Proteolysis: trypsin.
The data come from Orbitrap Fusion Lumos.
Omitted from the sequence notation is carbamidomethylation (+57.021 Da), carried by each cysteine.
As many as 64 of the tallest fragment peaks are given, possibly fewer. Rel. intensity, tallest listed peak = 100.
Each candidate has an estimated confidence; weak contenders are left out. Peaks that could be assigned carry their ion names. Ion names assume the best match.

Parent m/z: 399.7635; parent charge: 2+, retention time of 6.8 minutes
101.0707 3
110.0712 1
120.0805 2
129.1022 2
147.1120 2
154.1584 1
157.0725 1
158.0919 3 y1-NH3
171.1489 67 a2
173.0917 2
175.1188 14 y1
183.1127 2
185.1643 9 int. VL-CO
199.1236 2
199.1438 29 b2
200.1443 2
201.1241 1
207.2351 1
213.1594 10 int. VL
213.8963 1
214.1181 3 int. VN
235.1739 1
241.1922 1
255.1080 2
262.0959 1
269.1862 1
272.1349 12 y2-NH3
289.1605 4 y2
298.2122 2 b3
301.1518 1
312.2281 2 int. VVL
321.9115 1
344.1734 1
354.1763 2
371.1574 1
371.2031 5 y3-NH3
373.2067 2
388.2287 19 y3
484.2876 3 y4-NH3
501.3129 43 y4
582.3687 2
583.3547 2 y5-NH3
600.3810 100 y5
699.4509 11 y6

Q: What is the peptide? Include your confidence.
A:
1. VVVLVNR | confident, 99%